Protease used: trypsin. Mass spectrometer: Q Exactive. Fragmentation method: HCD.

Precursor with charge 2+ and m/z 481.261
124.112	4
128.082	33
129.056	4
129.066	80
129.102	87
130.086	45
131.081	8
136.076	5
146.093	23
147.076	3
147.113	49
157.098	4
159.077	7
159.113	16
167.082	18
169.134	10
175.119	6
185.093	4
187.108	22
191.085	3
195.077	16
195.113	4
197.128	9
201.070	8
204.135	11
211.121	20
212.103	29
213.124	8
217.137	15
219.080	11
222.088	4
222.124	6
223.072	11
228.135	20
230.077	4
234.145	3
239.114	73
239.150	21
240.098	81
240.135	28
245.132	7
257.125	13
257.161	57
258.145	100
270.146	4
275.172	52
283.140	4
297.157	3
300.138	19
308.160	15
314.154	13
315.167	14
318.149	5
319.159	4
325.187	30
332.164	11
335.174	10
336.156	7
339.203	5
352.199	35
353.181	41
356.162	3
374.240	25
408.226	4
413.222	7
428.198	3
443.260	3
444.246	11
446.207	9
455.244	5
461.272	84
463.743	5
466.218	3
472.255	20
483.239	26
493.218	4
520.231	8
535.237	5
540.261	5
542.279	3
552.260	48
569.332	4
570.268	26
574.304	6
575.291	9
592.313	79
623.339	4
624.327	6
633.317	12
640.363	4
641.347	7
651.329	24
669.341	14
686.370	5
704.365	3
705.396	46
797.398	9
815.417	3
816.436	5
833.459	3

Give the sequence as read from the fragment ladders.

The precursor at m/z 481.261, charge 2+, has a neutral mass of 960.507 Da.

Beginning at water plus a proton (19.018), read the y ions from the C-terminus:
y1 147.113: +128.095 = K
y2 275.172: +128.059 = Q
y3 374.240: +99.068 = V
y4 461.272: +87.032 = S
y5 592.313: +131.041 = M
y6 705.396: +113.083 = L/I
y7 833.459: +128.063 = Q
Delta mass, final y ion to intact peptide (MH+): 128.06 = Q

Peptide match QQIMSVQK; calc. mass 960.506 Da. The mass differences alone cannot distinguish L from I.

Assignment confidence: confident
Ion assignments: y2-NH3 (258.145), y1-H2O (129.102), y4 (461.272), b2-NH3 (240.098), y5 (592.313), b2-H2O (239.114), y2-H2O (257.161), y2 (275.172), y1 (147.113), y6 (705.396), y1-NH3 (130.086), b3-NH3 (353.181), b3-H2O (352.199), b5-H2O (570.268), b4-H2O (483.239), y3 (374.240), internal-SV (187.108), internal-VQ (228.135), parent-H2O++ (472.255), internal-MSV-H2O (300.138), internal-SV-CO (159.113), internal-IM-CO (217.137), internal-SVQ (315.167), b6-H2O (669.341), b2 (257.125), internal-IMS-H2O (314.154), internal-MS (219.080), y4-NH3 (444.246), internal-IMS (332.164), b7-H2O (797.398), internal-MSVQ (446.207), y5-NH3 (575.291), internal-MS-H2O (201.070), internal-IM (245.132), y5-H2O (574.304), internal-MSV (318.149), y7-NH3 (816.436), y7-H2O++ (408.226), internal-MS-CO (191.085), y7 (833.459), y4-H2O (443.260), internal-SVQ-H2O (297.157)